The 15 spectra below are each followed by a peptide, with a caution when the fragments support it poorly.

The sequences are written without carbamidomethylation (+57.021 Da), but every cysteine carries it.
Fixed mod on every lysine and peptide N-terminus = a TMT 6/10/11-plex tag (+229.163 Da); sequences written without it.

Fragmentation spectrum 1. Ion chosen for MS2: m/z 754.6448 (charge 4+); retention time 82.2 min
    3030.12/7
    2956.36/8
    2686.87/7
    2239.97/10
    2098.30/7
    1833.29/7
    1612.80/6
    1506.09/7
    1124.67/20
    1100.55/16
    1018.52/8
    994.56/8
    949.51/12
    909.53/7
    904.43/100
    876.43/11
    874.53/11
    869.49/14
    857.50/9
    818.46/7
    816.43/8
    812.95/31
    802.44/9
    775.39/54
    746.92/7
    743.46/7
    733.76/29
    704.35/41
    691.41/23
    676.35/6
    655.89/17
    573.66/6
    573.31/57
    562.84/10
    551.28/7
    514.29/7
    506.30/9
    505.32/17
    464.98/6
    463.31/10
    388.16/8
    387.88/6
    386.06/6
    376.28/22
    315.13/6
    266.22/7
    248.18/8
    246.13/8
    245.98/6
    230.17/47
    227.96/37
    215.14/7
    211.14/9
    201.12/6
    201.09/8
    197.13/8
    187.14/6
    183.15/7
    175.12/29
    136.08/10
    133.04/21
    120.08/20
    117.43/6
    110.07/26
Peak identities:
* 175.12 = y1
* 874.53 = y5
* 506.30 = y6++
* 1124.67 = y7
* 562.84 = y7++
* 655.89 = y9++
* 691.41 = y10++
* 812.95 = y12++
* 869.49 = y13++
* 949.51 = y14++
* 573.31 = b3
* 704.35 = b4
* 775.39 = b5
* 904.43 = b6
* 743.46 = y4-NH3
* 857.50 = y5-NH3
* 994.56 = y6-NH3
* 746.92 = y11-H2O++
* 1100.55 = b8-H2O
* 676.35 = a4
* 876.43 = a6
* 187.14 = internal LT-CO
* 197.13 = internal LT-H2O
* 201.09 = internal AE
* 215.14 = internal LT
* 315.13 = internal NEA
* 388.16 = internal CLN
* 110.07 = immonium H
* 133.04 = immonium C(cam)
* 230.17 = cleaved tag
Peptide candidates:
1) VEDMAELTCLNEASVLHNIKDR (99%)
Modified residues: only the fixed ones
Bond coverage: 13 of 21
Measured neutral mass: 3014.550 Da

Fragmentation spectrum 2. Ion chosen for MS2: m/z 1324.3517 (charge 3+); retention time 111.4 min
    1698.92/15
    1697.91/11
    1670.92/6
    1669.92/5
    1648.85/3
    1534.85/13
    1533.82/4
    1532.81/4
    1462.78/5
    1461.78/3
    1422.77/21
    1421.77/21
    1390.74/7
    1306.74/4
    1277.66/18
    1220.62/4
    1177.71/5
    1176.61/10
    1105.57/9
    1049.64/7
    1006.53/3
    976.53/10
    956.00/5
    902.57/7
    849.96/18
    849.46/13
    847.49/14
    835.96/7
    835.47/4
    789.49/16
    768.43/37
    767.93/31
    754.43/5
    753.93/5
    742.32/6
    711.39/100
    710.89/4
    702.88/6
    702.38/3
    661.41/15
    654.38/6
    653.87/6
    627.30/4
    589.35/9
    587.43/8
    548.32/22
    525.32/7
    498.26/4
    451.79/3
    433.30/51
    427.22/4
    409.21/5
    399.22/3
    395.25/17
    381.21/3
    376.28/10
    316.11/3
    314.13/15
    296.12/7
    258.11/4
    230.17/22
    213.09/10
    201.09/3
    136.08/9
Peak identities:
* 376.28 = y1
* 433.30 = y2
* 548.32 = y3
* 661.41 = y4
* 847.49 = y5
* 976.53 = y6
* 1105.57 = y7
* 1176.61 = y8
* 1277.66 = y9
* 1390.74 = y10
* 1461.78 = y11
* 1532.81 = y12
* 587.43 = b1
* 789.49 = b3
* 395.25 = b3++
* 902.57 = b4
* 451.79 = b4++
* 1049.64 = b5
* 525.32 = b5++
* 1177.71 = b6
* 589.35 = b6++
* 1306.74 = b7
* 653.87 = b7++
* 1421.77 = b8
* 711.39 = b8++
* 1534.85 = b9
* 767.93 = b9++
* 1697.91 = b10
* 849.46 = b10++
* 702.38 = b8-H2O++
* 702.88 = b8-NH3++
* 1669.92 = a10
* 201.09 = internal AE
* 213.09 = internal PD
* 258.11 = internal QE
* 296.12 = internal PDT-H2O
* 314.13 = internal PDT
* 316.11 = internal AED
* 427.22 = internal PDTL
* 498.26 = internal PDTLA
* 627.30 = internal PDTLAE
* 136.08 = immonium Y
* 230.17 = cleaved tag
* 654.38 = b7++ M+1
* 768.43 = b9++ M+1
* 849.96 = b10++ M+1
* 1422.77 = b8 M+1
* 1462.78 = y11 M+1
* 1533.82 = y12 M+1
* 1670.92 = a10 M+1
* 1698.92 = b10 M+1
Peptide candidates:
1) KSDLFQEDLYPDTLAEDAAITAEEWIDGK (99%)
Modified residues: only the fixed ones
Bond coverage: 21 of 28
Measured neutral mass: 3970.033 Da

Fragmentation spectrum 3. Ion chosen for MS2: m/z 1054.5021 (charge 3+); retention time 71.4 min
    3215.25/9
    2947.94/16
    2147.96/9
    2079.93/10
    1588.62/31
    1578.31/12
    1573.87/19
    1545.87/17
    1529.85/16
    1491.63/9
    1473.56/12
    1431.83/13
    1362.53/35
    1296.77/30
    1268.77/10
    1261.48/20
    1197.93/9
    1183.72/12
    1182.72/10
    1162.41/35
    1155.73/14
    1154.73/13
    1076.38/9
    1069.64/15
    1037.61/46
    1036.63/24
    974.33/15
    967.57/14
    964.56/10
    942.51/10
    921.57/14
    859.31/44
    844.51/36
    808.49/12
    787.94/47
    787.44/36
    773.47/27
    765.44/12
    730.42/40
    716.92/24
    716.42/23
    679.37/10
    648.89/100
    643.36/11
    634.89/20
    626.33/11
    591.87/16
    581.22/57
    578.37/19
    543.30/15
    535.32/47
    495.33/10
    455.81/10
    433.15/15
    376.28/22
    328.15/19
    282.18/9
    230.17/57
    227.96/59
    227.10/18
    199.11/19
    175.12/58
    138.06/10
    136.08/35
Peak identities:
* 175.12 = y1
* 581.22 = y4
* 859.31 = y6
* 974.33 = y7
* 1162.41 = y9
* 1261.48 = y10
* 1362.53 = y11
* 1588.62 = y13
* 1069.64 = b7
* 535.32 = b7++
* 1182.72 = b8
* 591.87 = b8++
* 1296.77 = b9
* 648.89 = b9++
* 730.42 = b10++
* 1573.87 = b11
* 787.44 = b11++
* 433.15 = y3-NH3
* 1473.56 = y12-H2O
* 808.49 = b5-NH3
* 921.57 = b6-NH3
* 942.51 = b14-NH3++
* 1154.73 = a8
* 1268.77 = a9
* 1545.87 = a11
* 199.11 = internal PT
* 227.10 = internal PE
* 328.15 = internal PET
* 136.08 = immonium Y
* 230.17 = cleaved tag
* 787.94 = b11++ M+1
* 1155.73 = a8 M+1
* 1183.72 = b8 M+1
Peptide candidates:
1) LQRPTIMINYNPETVSTDYDMCDR (99%)
Modified residues: only the fixed ones
Bond coverage: 12 of 23
Measured neutral mass: 3160.484 Da

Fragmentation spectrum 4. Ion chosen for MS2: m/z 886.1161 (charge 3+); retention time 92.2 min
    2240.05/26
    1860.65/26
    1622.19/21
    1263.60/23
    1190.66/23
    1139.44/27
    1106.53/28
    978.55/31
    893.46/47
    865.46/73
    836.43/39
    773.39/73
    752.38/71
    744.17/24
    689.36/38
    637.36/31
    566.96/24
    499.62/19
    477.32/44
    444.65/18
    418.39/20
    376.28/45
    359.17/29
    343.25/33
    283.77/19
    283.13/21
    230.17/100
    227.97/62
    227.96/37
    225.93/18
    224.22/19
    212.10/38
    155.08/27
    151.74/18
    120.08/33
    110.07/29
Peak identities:
* 376.28 = y1
* 477.32 = y2
* 637.36 = y3
* 752.38 = y4
* 865.46 = y5
* 978.55 = y6
* 343.25 = b1
* 689.36 = b3
* 836.43 = b4
* 893.46 = b5
* 1263.60 = b9
* 155.08 = internal GP
* 212.10 = internal PN
* 359.17 = internal PNF
* 120.08 = immonium F
* 230.17 = cleaved tag
Peptide candidates:
1) IWCFGPDGTGPNFILDCTK (99%)
Modified residues: only the fixed ones
Bond coverage: 11 of 18
Measured neutral mass: 2655.326 Da

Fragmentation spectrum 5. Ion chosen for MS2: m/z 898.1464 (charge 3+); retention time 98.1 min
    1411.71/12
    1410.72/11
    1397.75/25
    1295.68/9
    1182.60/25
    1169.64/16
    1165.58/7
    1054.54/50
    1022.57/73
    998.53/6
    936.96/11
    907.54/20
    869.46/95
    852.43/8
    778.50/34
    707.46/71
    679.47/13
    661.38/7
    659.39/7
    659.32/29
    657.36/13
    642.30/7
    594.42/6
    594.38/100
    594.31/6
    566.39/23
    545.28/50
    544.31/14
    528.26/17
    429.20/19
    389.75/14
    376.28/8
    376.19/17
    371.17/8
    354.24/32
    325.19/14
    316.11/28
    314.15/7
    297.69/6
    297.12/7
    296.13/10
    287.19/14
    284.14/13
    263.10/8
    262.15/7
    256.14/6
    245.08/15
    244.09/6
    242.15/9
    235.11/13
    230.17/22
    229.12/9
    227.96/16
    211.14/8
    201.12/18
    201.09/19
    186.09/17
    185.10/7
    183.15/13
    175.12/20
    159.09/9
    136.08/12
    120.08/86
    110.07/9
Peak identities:
* 175.12 = y1
* 262.15 = y2
* 545.28 = y4
* 659.32 = y5
* 869.46 = y7
* 1054.54 = y9
* 1182.60 = y10
* 1295.68 = y11
* 1410.72 = y12
* 287.19 = b1
* 594.38 = b4
* 707.46 = b5
* 778.50 = b6
* 907.54 = b7
* 1022.57 = b8
* 1169.64 = b9
* 1397.75 = b11
* 528.26 = y4-NH3
* 642.30 = y5-NH3
* 852.43 = y7-NH3
* 1165.58 = y10-NH3
* 566.39 = a4
* 679.47 = a5
* 183.15 = internal PI-CO
* 186.09 = internal QG
* 201.09 = internal AE
* 201.12 = internal LD-CO
* 211.14 = internal PI
* 229.12 = internal LD
* 235.11 = internal DF-CO
* 242.15 = internal IQ
* 245.08 = internal ED
* 256.14 = internal PW-CO
* 263.10 = internal DF
* 284.14 = internal PW
* 314.15 = internal QGQ
* 316.11 = internal AED
* 325.19 = internal PIN
* 371.17 = internal PWS
* 376.19 = internal DFL
* 429.20 = internal LAED
* 120.08 = immonium F
* 159.09 = immonium W
* 230.17 = cleaved tag
* 1411.71 = y12 M+1
Peptide candidates:
1) GPPILAEDFLDIQGQPINPWSR (99%)
Modified residues: only the fixed ones
Bond coverage: 16 of 21
Measured neutral mass: 2691.417 Da

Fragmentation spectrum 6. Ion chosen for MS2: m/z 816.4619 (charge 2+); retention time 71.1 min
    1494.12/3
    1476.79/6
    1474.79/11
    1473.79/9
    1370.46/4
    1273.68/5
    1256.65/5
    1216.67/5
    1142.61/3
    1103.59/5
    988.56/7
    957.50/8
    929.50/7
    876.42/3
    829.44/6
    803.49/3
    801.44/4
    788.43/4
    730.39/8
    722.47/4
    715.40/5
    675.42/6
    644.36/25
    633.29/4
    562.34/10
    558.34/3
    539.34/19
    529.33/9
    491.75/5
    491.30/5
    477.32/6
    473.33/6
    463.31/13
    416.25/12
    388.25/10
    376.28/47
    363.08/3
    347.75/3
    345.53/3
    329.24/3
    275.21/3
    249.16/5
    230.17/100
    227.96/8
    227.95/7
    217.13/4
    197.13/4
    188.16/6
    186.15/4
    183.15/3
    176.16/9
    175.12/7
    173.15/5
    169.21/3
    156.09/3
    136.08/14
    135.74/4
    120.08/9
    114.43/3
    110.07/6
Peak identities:
* 376.28 = y1
* 491.30 = y2
* 562.34 = y3
* 675.42 = y4
* 803.49 = y5
* 988.56 = y7
* 1103.59 = y8
* 1216.67 = y9
* 416.25 = b1
* 529.33 = b2
* 644.36 = b3
* 715.40 = b4
* 829.44 = b5
* 957.50 = b6
* 1256.65 = b9
* 388.25 = a1
* 801.44 = a5
* 929.50 = a6
* 230.17 = cleaved tag
Peptide candidates:
1) WLDANQLADK (99%)
Modified residues: only the fixed ones
Bond coverage: 9 of 9
Measured neutral mass: 1630.909 Da

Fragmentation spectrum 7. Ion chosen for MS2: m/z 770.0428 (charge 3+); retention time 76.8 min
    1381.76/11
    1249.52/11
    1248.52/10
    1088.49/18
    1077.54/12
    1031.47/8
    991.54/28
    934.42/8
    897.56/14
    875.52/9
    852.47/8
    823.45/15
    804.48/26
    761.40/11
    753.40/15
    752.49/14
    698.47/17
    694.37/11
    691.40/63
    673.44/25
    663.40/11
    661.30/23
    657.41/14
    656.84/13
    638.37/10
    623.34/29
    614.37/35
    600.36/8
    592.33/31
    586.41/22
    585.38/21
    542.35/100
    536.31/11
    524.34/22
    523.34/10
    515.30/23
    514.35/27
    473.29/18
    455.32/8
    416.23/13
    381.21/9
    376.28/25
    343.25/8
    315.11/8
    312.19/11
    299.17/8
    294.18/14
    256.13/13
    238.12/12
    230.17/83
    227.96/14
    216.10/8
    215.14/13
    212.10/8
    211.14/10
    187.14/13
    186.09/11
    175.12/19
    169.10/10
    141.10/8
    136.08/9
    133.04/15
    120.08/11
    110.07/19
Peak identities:
* 175.12 = y1
* 661.30 = y5
* 934.42 = y7
* 1031.47 = y8
* 1088.49 = y9
* 1248.52 = y10
* 592.33 = b4
* 691.40 = b5
* 804.48 = b6
* 875.52 = b7
* 663.40 = a5
* 120.08 = immonium F
* 133.04 = immonium C(cam)
* 230.17 = cleaved tag
* 1249.52 = y10 M+1
Peptide candidates:
1) FGGTVLANACGPCIGQWDR (99%)
Modified residues: only the fixed ones
Bond coverage: 10 of 18
Measured neutral mass: 2307.107 Da

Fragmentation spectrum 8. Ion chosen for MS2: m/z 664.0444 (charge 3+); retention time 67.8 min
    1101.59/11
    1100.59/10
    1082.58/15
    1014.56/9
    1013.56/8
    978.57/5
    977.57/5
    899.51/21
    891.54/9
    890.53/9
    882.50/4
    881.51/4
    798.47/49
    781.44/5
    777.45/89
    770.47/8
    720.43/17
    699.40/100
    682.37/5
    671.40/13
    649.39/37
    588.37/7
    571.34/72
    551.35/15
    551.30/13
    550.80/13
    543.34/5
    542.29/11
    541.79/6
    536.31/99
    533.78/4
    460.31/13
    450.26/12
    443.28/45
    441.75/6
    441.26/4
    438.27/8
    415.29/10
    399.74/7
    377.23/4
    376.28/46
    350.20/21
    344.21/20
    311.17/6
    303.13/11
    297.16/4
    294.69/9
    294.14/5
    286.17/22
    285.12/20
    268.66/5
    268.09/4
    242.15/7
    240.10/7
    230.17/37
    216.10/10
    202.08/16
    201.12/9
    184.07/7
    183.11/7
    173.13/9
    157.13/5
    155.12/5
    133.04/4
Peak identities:
* 376.28 = y1
* 536.31 = y2
* 268.66 = y2++
* 649.39 = y3
* 720.43 = y4
* 777.45 = y5
* 890.53 = y6
* 977.57 = y7
* 344.21 = b1
* 443.28 = b2
* 571.34 = b3
* 699.40 = b4
* 798.47 = b5
* 899.51 = b6
* 1013.56 = b7
* 1100.59 = b8
* 682.37 = b4-NH3
* 781.44 = b5-NH3
* 881.51 = b6-H2O
* 1082.58 = b8-H2O
* 415.29 = a2
* 543.34 = a3
* 671.40 = a4
* 770.47 = a5
* 173.13 = internal VT-CO
* 183.11 = internal VT-H2O
* 184.07 = internal NS-H2O
* 201.12 = internal VT
* 202.08 = internal NS
* 216.10 = internal TN
* 242.15 = internal IGA
* 285.12 = internal TNS-H2O
* 303.13 = internal TNS
* 133.04 = immonium C(cam)
* 230.17 = cleaved tag
* 882.50 = b6-H2O M+1
* 891.54 = y6 M+1
* 978.57 = y7 M+1
* 1014.56 = b7 M+1
* 1101.59 = b8 M+1
Peptide candidates:
1) NVQQVTNSIGALCK (99%)
Modified residues: only the fixed ones
Bond coverage: 13 of 13
Measured neutral mass: 1989.111 Da

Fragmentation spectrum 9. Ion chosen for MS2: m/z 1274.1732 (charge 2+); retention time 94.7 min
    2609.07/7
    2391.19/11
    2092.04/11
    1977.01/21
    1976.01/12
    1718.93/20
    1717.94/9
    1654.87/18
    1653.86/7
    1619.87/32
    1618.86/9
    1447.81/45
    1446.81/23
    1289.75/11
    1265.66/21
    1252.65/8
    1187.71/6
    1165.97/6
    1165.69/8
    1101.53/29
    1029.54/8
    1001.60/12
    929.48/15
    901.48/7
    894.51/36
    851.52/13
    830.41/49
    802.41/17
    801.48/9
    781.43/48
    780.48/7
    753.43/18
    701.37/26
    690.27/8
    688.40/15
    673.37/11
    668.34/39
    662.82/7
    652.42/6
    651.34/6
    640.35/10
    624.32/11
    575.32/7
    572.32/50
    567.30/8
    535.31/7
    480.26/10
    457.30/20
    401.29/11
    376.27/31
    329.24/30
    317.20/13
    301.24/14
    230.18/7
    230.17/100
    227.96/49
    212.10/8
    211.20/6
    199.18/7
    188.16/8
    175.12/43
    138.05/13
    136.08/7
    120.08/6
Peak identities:
* 175.12 = y1
* 401.29 = y3
* 688.40 = y6
* 801.48 = y7
* 1001.60 = y9
* 1187.71 = y11
* 1446.81 = y14
* 781.43 = y15++
* 1618.86 = y16
* 1717.94 = y17
* 1976.01 = y19
* 329.24 = b1
* 457.30 = b2
* 572.32 = b3
* 701.37 = b4
* 830.41 = b5
* 929.48 = b6
* 1101.53 = b8
* 301.24 = a1
* 673.37 = a4
* 802.41 = a5
* 901.48 = a6
* 1265.66 = p-NH3++
* 230.17 = cleaved tag
* 1977.01 = y19 M+1
Peptide candidates:
1) VQDEEVGDGTTSVTVLASELLR (99%)
Modified residues: only the fixed ones
Bond coverage: 14 of 21
Measured neutral mass: 2546.332 Da

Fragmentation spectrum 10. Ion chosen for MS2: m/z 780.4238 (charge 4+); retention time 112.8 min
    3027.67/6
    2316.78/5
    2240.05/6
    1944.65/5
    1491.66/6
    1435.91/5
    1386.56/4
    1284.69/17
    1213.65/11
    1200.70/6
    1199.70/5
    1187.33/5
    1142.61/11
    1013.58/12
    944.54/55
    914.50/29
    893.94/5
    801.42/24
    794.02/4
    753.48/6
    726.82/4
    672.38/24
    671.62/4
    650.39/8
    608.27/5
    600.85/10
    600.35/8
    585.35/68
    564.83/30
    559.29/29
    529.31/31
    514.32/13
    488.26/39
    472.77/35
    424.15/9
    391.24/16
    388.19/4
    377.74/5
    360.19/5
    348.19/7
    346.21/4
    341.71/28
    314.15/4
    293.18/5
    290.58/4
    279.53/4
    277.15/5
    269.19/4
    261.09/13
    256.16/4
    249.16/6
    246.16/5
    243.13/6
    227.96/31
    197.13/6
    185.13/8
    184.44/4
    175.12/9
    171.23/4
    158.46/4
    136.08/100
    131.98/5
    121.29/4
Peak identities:
* 175.12 = y1
* 246.16 = y2
* 488.26 = y5
* 559.29 = y6
* 672.38 = y7
* 801.42 = y8
* 914.50 = y9
* 1013.58 = y10
* 1142.61 = y11
* 1213.65 = y12
* 1284.69 = y13
* 514.32 = b4
* 585.35 = b5
* 944.54 = b8
* 1199.70 = b11
* 185.13 = internal LA
* 197.13 = internal PV
* 243.13 = internal LE
* 249.16 = internal YL-CO
* 256.16 = internal LAA
* 261.09 = internal ME
* 277.15 = internal YL
* 314.15 = internal AGNA
* 348.19 = internal YLA
* 360.19 = internal PVY
* 424.15 = internal MEY
* 136.08 = immonium Y
* 1200.70 = b11 M+1
Peptide candidates:
1) VGAGAPVYLAAVMEYLAAEVLELAGNAAR (99%)
Modified residues: only the fixed ones
Bond coverage: 15 of 28
Measured neutral mass: 3117.666 Da

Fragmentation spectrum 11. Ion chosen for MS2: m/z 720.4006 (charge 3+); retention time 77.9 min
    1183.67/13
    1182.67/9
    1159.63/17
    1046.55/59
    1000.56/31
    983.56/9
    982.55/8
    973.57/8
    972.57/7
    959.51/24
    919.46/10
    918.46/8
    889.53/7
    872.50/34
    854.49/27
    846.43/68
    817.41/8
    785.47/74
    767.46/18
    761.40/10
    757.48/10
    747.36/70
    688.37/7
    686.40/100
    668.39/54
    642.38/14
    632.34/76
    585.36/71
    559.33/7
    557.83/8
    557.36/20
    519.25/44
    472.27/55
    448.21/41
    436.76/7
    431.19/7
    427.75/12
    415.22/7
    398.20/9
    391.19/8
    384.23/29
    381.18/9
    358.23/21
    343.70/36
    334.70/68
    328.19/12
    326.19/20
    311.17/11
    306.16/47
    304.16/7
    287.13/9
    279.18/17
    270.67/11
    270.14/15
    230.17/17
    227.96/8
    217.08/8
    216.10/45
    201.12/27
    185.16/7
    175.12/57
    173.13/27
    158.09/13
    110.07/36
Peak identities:
* 175.12 = y1
* 304.16 = y2
* 391.19 = y3
* 448.21 = y4
* 519.25 = y5
* 632.34 = y6
* 747.36 = y7
* 846.43 = y8
* 959.51 = y9
* 1046.55 = y10
* 1159.63 = y11
* 358.23 = b1
* 472.27 = b2
* 585.36 = b3
* 686.40 = b4
* 785.47 = b5
* 872.50 = b6
* 1000.56 = b7
* 158.09 = y1-NH3
* 287.13 = y2-NH3
* 431.19 = y4-NH3
* 216.10 = y4-NH3++
* 668.39 = b4-H2O
* 767.46 = b5-H2O
* 854.49 = b6-H2O
* 982.55 = b7-H2O
* 1182.67 = b9-H2O
* 557.36 = a3
* 757.48 = a5
* 972.57 = a7
* 173.13 = internal TV-CO
* 201.12 = internal TV
* 217.08 = internal SE
* 328.19 = internal LVD
* 415.22 = internal SLVD
* 230.17 = cleaved tag
* 973.57 = a7 M+1
* 983.56 = b7-H2O M+1
* 1183.67 = b9-H2O M+1
Peptide candidates:
1) QNITVSQLSLVDLAGSER (99%)
Modified residues: only the fixed ones
Bond coverage: 17 of 17
Measured neutral mass: 2158.180 Da

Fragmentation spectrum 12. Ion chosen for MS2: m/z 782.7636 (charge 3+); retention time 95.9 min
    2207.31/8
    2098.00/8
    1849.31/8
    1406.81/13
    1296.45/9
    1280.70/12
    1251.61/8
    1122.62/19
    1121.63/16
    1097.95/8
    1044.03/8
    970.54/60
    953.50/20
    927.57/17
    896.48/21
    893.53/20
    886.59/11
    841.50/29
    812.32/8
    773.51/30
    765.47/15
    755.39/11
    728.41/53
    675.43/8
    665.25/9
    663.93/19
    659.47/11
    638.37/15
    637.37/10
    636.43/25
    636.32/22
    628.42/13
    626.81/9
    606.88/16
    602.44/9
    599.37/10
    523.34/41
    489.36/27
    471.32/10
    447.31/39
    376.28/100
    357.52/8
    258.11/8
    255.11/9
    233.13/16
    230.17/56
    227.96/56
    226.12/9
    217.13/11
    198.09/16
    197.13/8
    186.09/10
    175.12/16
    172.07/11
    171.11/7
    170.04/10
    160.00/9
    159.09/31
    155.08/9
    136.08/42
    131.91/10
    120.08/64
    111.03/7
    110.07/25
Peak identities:
* 376.28 = y1
* 523.34 = y2
* 636.43 = y3
* 765.47 = y4
* 893.53 = y5
* 636.32 = b4
* 896.48 = b6
* 953.50 = b7
* 120.08 = immonium F
* 230.17 = cleaved tag
Peptide candidates:
1) MSSTFIGNTTAIQELFK (99%)
Modified residues: only the fixed ones
Bond coverage: 8 of 16
Measured neutral mass: 2345.269 Da

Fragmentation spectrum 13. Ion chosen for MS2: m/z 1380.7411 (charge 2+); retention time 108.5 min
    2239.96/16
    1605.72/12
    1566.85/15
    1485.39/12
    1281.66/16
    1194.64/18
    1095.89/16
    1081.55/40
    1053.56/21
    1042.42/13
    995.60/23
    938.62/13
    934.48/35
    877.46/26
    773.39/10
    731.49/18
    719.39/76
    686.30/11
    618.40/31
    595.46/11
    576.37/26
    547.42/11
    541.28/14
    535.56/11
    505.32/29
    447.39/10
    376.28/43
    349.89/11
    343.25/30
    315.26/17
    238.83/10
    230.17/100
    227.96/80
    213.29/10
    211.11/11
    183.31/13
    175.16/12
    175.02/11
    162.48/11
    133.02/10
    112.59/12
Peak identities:
* 376.28 = y1
* 505.32 = y2
* 618.40 = y3
* 731.49 = y4
* 995.60 = y6
* 1566.85 = y12
* 343.25 = b1
* 719.39 = b4
* 877.46 = b6
* 934.48 = b7
* 1081.55 = b8
* 1194.64 = b9
* 1281.66 = b10
* 315.26 = a1
* 576.37 = a3
* 1053.56 = a8
* 230.17 = cleaved tag
Peptide candidates:
1) INFDASGFISGANIETYLLEK (99%)
Modified residues: only the fixed ones
Bond coverage: 12 of 20
Measured neutral mass: 2759.468 Da

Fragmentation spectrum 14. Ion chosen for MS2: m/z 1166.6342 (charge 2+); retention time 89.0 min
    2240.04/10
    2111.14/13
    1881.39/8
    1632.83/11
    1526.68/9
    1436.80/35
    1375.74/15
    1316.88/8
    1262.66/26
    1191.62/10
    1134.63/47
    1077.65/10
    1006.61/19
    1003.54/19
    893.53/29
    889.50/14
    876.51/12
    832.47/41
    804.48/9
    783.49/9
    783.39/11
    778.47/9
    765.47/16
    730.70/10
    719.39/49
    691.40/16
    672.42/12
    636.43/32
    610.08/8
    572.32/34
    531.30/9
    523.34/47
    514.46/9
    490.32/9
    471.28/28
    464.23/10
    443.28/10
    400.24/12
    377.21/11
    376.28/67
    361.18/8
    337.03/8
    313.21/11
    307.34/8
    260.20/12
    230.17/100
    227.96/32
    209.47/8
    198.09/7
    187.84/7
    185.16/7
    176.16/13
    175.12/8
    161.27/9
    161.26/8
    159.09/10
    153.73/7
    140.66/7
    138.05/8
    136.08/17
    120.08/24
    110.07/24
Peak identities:
* 376.28 = y1
* 523.34 = y2
* 636.43 = y3
* 765.47 = y4
* 893.53 = y5
* 1006.61 = y6
* 1077.65 = y7
* 1436.80 = y11
* 377.21 = b1
* 464.23 = b2
* 783.39 = b5
* 876.51 = y5-NH3
* 400.24 = b2-CH4SO
* 471.28 = b3-CH4SO
* 572.32 = b4-CH4SO
* 719.39 = b5-CH4SO
* 832.47 = b6-CH4SO
* 889.50 = b7-CH4SO
* 1003.54 = b8-CH4SO
* 1191.62 = b10-CH4SO
* 1262.66 = b11-CH4SO
* 1375.74 = b12-CH4SO
* 1632.83 = b14-CH4SO
* 1134.63 = p-CH4SO++
* 120.08 = immonium F
* 230.17 = cleaved tag
Peptide candidates:
1) M[Oxidation]SATFIGNSTAIQELFK (60%)
2) M[Oxidation]SATFIGNSTAIQEIFK (40%)
Measured neutral mass: 2331.254 Da

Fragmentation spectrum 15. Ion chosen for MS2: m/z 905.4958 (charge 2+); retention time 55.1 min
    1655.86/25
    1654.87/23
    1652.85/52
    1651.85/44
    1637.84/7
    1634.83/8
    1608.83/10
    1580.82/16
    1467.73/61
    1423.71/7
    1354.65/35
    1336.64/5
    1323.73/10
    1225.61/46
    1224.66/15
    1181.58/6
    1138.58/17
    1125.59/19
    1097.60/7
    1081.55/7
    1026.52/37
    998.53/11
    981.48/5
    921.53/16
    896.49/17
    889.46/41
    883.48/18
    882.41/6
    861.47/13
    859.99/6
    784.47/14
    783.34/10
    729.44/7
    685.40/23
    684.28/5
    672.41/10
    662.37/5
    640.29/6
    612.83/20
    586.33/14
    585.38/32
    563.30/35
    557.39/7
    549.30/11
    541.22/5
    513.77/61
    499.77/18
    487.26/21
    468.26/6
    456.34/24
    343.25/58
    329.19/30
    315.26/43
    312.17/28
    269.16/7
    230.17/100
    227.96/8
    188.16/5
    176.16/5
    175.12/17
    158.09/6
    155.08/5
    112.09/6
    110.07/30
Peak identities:
* 175.12 = y1
* 329.19 = y3
* 487.26 = y5
* 586.33 = y6
* 685.40 = y7
* 784.47 = y8
* 921.53 = y9
* 1081.55 = y10
* 1138.58 = y11
* 1225.61 = y12
* 1354.65 = y13
* 1467.73 = y14
* 343.25 = b1
* 456.34 = b2
* 585.38 = b3
* 672.41 = b4
* 729.44 = b5
* 889.46 = b6
* 1026.52 = b7
* 513.77 = b7++
* 1125.59 = b8
* 563.30 = b8++
* 1224.66 = b9
* 612.83 = b9++
* 1323.73 = b10
* 662.37 = b10++
* 158.09 = y1-NH3
* 312.17 = y3-NH3
* 1336.64 = y13-H2O
* 315.26 = a1
* 557.39 = a3
* 861.47 = a6
* 998.53 = a7
* 1097.60 = a8
* 896.49 = p-H2O++
* 155.08 = internal PG
* 110.07 = immonium H
* 112.09 = immonium R-NH3
* 230.17 = cleaved tag
Peptide candidates:
1) ILESGCHVVVGTPGR (99%)
Modified residues: only the fixed ones
Bond coverage: 12 of 14
Measured neutral mass: 1808.977 Da

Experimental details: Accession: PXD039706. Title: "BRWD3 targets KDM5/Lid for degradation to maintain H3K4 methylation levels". The sample material stems from Drosophila melanogaster. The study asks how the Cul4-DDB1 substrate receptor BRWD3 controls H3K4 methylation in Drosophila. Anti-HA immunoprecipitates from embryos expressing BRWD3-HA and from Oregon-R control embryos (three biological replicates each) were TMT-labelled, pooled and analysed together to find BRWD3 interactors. Sample details: material: embryos; time: 18-24 h after egg laying; extract: anti-HA immunoprecipitation; mixed conditions: BRWD3-HA IP and Oregon-R control IP, 3 replicates each. Proteolysis: trypsin. Peptides were fragmented with HCD and the spectra were recorded on Orbitrap Fusion.